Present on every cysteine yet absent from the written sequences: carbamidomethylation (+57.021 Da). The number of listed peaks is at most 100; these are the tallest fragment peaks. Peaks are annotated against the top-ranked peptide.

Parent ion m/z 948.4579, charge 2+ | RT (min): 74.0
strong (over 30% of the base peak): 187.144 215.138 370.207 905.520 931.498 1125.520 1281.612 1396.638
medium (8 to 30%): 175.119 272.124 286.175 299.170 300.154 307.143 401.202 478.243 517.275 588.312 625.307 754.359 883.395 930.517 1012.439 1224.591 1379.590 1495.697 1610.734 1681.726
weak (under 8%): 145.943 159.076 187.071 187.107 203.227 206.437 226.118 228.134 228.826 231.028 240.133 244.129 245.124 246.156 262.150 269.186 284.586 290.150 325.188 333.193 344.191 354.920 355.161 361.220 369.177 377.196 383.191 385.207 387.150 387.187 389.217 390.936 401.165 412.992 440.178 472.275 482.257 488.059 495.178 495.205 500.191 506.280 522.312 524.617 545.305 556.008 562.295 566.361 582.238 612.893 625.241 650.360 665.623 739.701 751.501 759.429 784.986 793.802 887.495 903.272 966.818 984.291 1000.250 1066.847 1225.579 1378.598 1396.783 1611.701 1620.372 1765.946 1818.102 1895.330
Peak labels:
y1 175.119
y2 246.156
y3 377.196
y4 478.243
y5 625.307
y6 754.359
y7 883.395
y8 1012.439
y9 1125.520
y10 1224.591
y11 1281.612
y12 1396.638
y13 1495.697
y14 1610.734
b2 215.138
b3 286.175
b4 401.202
b4-H2O 383.191
b5-H2O 482.257
a2 187.144
int. AD-CO 159.076
int. AD 187.071
int. VN(deam)G 272.124
int. LAD 300.154
int. N(deam)GVI 385.207
int. DVN(deam)G 387.150
int. ADVN(deam) 401.165
Likeliest peptide: TLADVN(deam)GVIEEEFTMAR 99%
Modified residues: deamidation on N6 | Formula: C81H130N20O30S | Calculated mass: 1894.8982 Da | Precursor error: +1.6 ppm | Bonds covered: 15 of 16 | Taxon: Homo sapiens | Measured neutral mass: 1894.901 Da | Order taken from the database: T1-L2

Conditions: The sample was obtained from Homo sapiens. The sample: clinical group: histologically normal; time: adult; material: spinal cord; extract: basic reversed-phase peptide fractionation; method: basic reversed-phase fractionation, LTQ Orbitrap Elite; fraction: 24. Proteolysis was carried out with trypsin. Tandem mass spectra were obtained by HCD.